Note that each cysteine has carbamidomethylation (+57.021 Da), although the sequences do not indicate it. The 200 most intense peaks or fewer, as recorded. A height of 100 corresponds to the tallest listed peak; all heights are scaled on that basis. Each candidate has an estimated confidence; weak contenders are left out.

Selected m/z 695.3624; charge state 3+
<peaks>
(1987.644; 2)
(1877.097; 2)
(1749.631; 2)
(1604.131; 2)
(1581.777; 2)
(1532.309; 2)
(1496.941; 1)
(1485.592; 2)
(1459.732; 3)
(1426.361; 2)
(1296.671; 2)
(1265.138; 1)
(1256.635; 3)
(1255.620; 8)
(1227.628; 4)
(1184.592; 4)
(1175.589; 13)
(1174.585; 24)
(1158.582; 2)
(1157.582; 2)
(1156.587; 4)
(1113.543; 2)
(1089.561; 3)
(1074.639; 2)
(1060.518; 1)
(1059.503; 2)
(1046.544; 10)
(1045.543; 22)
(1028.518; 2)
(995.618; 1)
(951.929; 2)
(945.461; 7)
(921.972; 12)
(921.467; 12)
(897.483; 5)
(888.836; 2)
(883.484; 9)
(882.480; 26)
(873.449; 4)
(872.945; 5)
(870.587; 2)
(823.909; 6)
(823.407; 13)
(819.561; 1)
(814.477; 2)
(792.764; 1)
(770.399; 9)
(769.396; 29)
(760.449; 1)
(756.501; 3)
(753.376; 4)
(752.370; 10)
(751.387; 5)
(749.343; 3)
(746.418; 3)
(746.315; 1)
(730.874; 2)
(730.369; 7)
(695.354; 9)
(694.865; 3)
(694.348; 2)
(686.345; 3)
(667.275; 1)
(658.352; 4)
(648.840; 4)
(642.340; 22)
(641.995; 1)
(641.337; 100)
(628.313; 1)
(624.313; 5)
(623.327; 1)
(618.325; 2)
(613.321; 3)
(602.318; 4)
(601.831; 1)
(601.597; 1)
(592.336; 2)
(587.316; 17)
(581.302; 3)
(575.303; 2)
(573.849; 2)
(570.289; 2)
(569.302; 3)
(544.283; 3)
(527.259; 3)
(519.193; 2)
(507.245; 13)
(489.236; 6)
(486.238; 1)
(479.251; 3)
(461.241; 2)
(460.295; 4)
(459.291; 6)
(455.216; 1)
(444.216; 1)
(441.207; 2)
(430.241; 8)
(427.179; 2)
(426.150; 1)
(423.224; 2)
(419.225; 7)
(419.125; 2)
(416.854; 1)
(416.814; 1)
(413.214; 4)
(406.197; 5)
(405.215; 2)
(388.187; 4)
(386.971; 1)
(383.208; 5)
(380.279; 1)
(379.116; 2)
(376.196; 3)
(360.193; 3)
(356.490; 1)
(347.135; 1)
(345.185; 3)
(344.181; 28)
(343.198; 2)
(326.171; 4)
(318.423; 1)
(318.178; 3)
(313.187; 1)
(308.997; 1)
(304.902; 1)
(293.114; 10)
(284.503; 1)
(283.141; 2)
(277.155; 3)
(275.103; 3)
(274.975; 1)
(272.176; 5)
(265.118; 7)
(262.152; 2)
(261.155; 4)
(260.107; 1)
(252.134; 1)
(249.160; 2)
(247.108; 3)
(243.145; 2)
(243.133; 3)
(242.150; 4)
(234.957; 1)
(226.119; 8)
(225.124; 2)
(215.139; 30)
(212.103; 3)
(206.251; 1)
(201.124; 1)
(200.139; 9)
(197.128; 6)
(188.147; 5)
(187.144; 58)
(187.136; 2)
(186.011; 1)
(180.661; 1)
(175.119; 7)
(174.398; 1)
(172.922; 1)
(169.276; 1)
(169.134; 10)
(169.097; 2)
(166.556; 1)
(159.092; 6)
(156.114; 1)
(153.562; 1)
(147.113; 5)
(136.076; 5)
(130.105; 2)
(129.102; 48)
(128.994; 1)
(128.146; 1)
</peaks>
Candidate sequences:
1. [Carbamyl]-AKPVWYAGRDPAAAPATGNK (confidence 98%)
PTMs: carbamylation on the N-terminus; Formula: C93H142N28O27; Monoisotopic mass: 2083.0599 Da; Precursor error: +2.6 ppm; Cleavages seen: 13 of 19
Annotated peaks: y1-H2O 129.102; y1-H2O 13C 130.105; immonium Y 136.076; y1 147.113; immonium W 159.092; b2-NH3 226.119; b2 243.145; y2 261.155; y3 318.178; internal PVW 383.208; y4 419.225; internal PATGN 441.207; y6-H2O 569.302; y6-NH3 570.289; y6 587.316; y13++ 613.321; y14++ 648.840; y7 658.352; y15++ 730.369; y15++ 13C 730.874; y16++ 823.407; y16++ 13C 823.909; y17++ 872.945; y17++ 13C 873.449; y10 897.483; y18++ 921.467; y18++ 13C 921.972; y14 1296.671; y15 1459.732

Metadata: The sample was sourced from Homo sapiens. Digestion protease: trypsin. Dissociation method: HCD.